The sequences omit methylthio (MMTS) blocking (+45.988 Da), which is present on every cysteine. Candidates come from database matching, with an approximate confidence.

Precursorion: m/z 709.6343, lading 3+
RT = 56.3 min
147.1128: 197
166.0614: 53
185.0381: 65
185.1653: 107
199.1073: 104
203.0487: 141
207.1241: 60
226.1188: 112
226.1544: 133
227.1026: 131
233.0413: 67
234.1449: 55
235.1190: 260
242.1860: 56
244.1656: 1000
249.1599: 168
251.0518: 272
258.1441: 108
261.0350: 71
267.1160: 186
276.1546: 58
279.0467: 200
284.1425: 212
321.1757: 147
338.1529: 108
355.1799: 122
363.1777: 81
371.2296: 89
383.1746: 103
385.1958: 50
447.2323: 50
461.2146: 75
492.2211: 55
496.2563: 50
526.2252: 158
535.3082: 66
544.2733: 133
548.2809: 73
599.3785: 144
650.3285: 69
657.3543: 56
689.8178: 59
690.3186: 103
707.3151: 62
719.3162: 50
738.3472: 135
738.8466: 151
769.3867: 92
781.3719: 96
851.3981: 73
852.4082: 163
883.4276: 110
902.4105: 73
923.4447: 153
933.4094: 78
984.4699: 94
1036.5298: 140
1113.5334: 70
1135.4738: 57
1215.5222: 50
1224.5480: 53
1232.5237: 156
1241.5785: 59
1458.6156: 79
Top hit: ECFPEPHQETGGPQGQDPK [confident]
Monoisotopic mass: 2125.8833 Da
Intensity explained: 43%
Cleavages seen: 11 of 18
Neutral mass: 2125.881 Da
Residues the ladder does not order: E1-C2, P4-E5, Q8-E9, P13-Q14, G15-D17
Annotation: 147.1128 is y(1), 226.1544 is y(2)-18, 244.1656 is y(2), 251.0518 is a(2), 261.0350 is b(2)-18, 279.0467 is b(2), 363.1777 is internal PHQ, 385.1958 is y(7)^2+, 461.2146 is internal PEPH, 492.2211 is internal EPHQ, 526.2252 is internal PQGQD, 544.2733 is y(5), 689.8178 is y(13)^2+, 738.3472 is y(14)^2+, 738.8466 is y(14)^2+ isotope, 769.3867 is y(7), 851.3981 is y(16)^2+, 883.4276 is y(9), 984.4699 is y(10), 1224.5480 is y(12)-17, 1241.5785 is y(12)

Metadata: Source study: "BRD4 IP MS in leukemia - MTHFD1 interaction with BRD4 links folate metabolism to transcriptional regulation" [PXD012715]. Species: Homo sapiens. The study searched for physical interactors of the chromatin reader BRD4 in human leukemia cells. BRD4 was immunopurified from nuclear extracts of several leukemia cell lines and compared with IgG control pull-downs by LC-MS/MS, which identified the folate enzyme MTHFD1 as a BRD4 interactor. Peptides were produced with trypsin as the protease. Measured on Q Exactive (HCD).